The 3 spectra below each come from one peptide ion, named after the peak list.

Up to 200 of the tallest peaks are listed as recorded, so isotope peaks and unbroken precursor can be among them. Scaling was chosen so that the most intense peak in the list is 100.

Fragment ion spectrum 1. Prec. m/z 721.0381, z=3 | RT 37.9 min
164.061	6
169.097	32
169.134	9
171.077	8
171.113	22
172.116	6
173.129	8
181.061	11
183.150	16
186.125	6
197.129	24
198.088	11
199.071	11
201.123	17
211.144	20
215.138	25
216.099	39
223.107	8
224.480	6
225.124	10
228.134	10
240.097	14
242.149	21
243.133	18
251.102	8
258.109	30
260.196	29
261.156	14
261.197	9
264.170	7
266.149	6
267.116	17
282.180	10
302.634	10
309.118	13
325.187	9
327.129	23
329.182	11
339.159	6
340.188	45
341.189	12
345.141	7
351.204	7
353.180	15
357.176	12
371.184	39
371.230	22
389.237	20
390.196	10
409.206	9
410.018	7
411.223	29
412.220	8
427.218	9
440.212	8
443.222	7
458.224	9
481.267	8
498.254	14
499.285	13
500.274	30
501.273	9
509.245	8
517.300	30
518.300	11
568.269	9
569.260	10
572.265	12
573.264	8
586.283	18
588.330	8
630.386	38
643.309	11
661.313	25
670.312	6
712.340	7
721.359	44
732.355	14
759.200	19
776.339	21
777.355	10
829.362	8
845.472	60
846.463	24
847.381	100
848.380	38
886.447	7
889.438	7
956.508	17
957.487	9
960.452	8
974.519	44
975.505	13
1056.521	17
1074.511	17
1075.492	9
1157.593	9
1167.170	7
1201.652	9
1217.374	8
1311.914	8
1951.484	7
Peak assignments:
  260.20 y2 +IK
  389.24 y3 +E
  517.30 y4 +Q
  630.39 y5 +I
  845.47 y7 +SQ
  974.52 y8 +E
  1201.65 y11 +GGL
  169.10 b2 +AP
  282.18 b3 +L
  411.22 b4 +E
  498.25 b5 +S
  661.31 b6 +Y
  732.36 b7 +A
  847.38 b8 +D
  960.45 b9 +I
  1074.51 b11 +GG
  371.23 y3-H2O
  499.29 y4-H2O
  500.27 y4-NH3
  956.51 y8-H2O
  957.49 y8-NH3
  264.17 b3-H2O
  643.31 b6-H2O
  829.36 b8-H2O
  228.13 int(IGG)
  327.13 int(ESQ-H2O)
  329.18 int(SQI)
  340.19 int(PLE)
  345.14 int(ESQ)
  357.18 int(ADIG)
  427.22 int(PLES)
  458.22 int(LESQ)
  261.20 y2 isotope
  341.19 int(PLE) isotope
  518.30 y4 isotope
  848.38 b8 isotope
ID: APLESYADIGGLESQIQEIK
Probability: 99%
Not ruled out: none
Formula: C95H153N23O34; Monoisotopic mass: 2160.0950 Da; Backbone bonds with an ion: 15 of 19; From protein: 26S proteasome regulatory subunit 4 homolog (PF3D7_1008400, Q8IJW0)

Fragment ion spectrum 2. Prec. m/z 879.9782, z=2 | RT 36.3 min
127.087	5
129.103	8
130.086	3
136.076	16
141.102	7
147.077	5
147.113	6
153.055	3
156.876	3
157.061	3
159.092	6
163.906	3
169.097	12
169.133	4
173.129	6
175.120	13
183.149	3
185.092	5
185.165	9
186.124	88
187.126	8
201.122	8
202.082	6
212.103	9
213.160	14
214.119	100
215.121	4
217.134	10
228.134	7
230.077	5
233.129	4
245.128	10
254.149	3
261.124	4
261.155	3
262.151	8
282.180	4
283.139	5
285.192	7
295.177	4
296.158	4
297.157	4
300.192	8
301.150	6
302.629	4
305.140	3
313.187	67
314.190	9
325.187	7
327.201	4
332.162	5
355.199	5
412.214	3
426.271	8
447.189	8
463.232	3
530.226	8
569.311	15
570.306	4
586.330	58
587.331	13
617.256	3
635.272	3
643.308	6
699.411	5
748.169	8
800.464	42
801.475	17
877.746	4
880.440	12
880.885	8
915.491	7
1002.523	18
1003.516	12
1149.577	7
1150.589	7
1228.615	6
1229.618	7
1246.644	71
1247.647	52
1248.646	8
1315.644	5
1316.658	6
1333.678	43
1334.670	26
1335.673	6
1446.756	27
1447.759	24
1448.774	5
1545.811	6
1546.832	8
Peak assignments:
  175.12 y1 +R
  262.15 y2 +S
  586.33 y5 +PNL
  699.41 y6 +I
  800.46 y7 +T
  915.49 y8 +D
  1002.52 y9 +S
  1246.64 y11 +PF
  1333.68 y12 +S
  1446.76 y13 +L
  214.12 b2 +NV
  313.19 b3 +V
  426.27 b4 +L
  569.31 y5-NH3
  1229.62 y11-NH3
  1316.66 y12-NH3
  295.18 b3-H2O
  296.16 b3-NH3
  186.12 a2
  285.19 a3
  173.13 int(LS-CO)
  185.09 int(SP)
  185.17 int(VL-CO)
  201.12 int(LS)
  212.10 int(PN)
  213.16 int(VL)
  217.13 int(PF-CO)
  228.13 int(NL)
  245.13 int(PF)
  282.18 int(VLS-H2O)
  300.19 int(VLS)
  325.19 int(IPN)
  332.16 int(SPF)
  447.19 int(PFSD)
  187.13 a2 isotope
  215.12 b2 isotope
  314.19 b3 isotope
  587.33 y5 isotope
  1247.65 y11 isotope
  1248.65 y11 2nd isotope
  1334.67 y12 isotope
  1335.67 y12 2nd isotope
  1447.76 y13 isotope
  1448.77 y13 2nd isotope
ID: NVVLSPFSDTIPNLSR
Probability: 90%
Not ruled out: none
Formula: C78H127N21O25; Monoisotopic mass: 1757.9312 Da; Backbone bonds with an ion: 11 of 15; From protein: Putative cell division cycle ATPase (PF07_0047, P46468)

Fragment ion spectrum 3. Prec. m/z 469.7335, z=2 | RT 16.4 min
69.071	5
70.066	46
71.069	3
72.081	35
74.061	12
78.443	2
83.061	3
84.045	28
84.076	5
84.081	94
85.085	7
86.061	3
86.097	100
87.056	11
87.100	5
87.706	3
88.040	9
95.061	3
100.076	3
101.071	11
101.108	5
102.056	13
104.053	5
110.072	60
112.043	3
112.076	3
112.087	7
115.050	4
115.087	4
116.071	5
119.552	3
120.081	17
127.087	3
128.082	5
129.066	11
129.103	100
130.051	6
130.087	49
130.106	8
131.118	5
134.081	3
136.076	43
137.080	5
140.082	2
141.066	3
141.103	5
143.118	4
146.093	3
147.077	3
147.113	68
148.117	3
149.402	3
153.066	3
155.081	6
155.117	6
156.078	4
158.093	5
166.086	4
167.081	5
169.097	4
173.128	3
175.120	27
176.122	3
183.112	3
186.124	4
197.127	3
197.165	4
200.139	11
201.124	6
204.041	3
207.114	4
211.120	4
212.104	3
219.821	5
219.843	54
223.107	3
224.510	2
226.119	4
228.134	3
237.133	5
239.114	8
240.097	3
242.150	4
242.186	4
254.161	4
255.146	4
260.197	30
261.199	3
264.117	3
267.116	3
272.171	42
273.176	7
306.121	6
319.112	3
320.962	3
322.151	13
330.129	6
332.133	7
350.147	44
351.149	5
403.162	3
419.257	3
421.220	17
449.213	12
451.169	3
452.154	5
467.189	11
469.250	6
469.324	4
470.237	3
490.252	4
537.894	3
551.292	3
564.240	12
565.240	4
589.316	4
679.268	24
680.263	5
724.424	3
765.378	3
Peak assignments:
  147.11 y1 +K
  260.20 y2 +I
  490.25 y4 +DD
  589.32 y5 +V
  350.15 b3 +[-17.0265]-QTH
  449.21 b4 +V
  564.24 b5 +D
  679.27 b6 +D
  129.10 y1-H2O
  130.09 y1-NH3
  242.19 y2-H2O
  332.13 b3-H2O
  84.05 a1
  322.15 a3
  421.22 a4
  330.13 int(VDD)
  467.19 int(HVDD)
  72.08 immonium V
  74.06 immonium T
  84.08 immonium K-NH3
  86.10 immonium L/I
  88.04 immonium D
  101.07 immonium Q
  101.11 immonium K
  110.07 immonium H
  85.09 immonium K-NH3 isotope
  87.10 immonium L/I isotope
  130.11 y1-H2O isotope
  148.12 y1 isotope
  261.20 y2 isotope
  351.15 b3 isotope
  565.24 b5 isotope
ID: [-17.0265]-QTHVDDIK
Probability: 95%
Not ruled out: none
Formula: C40H63N11O15; Monoisotopic mass: 937.4505 Da; Backbone bonds with an ion: 5 of 7; From protein: NTF2 domain-containing protein (PF3D7_1423700, Q8ILL5)

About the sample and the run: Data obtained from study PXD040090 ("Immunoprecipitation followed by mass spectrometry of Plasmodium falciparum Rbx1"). The sample was prepared from Plasmodium falciparum 3D7. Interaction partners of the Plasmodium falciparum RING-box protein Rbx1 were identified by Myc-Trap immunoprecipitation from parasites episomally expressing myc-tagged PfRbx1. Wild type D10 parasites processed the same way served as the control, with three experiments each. Recorded for this sample: genotype: episomal PfRbx1-myc expression; treatment: Myc-Trap immunoprecipitation; extract: anti-Myc immunoprecipitate eluate. Protein digestion was performed with trypsin. Fragment spectra were generated by HCD and measured on Q Exactive HF.